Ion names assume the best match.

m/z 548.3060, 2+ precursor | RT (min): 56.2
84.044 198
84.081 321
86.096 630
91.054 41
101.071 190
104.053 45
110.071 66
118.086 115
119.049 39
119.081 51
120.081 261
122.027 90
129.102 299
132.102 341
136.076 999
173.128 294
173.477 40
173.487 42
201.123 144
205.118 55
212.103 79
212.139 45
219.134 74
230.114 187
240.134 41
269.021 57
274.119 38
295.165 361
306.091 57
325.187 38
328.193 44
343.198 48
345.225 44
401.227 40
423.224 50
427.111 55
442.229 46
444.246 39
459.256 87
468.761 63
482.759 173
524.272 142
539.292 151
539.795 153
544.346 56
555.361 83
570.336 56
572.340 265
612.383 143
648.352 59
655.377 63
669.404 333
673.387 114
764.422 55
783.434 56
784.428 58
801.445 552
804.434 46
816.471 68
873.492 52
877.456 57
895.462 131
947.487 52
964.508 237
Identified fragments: 132.10 (y1), 295.17 (y2), 423.22 (y3), 524.27 (y4), 459.26 (b4), 572.34 (b5), 673.39 (b6), 801.45 (b7), 401.23 (b7(2+)), 964.51 (b8), 482.76 (b8(2+)), 212.14 (b2-H2O), 442.23 (b4-NH3), 655.38 (b6-H2O), 328.19 (b6-H2O(2+)), 783.43 (b7-H2O), 784.43 (b7-NH3), 947.49 (b8-NH3), 544.35 (a5), 539.80 (precursor-NH3(2+)), 212.10 (internal TQ-H2O), 230.11 (internal TQ), 325.19 (internal TQI-H2O), 343.20 (internal TQI), 444.25 (internal TTQI), 84.04 (imm. Q-NH3), 84.08 (imm. K-NH3), 86.10 (imm. L/I), 101.07 (imm. Q), 136.08 (imm. Y)
Call: KTTQITQYL, low; KTTQLTQYL, low
Leucine and isoleucine cannot be told apart here.

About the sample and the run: The sample analysed here came from Homo sapiens. Recorded for this sample: run type: fraction series; strain: SK-N-MC expressing HLA-A*02:01; material: cells; health: Ewing sarcoma; treatment: interferon gamma; dose: 100 IU/mL; time: 24 h; extract: HLA class I peptides (bb7.2 immunoprecipitation); fraction: 10. The peptides were measured without protease digestion. The peptide ions were fragmented by HCD; the mass spectrometer was Orbitrap Fusion.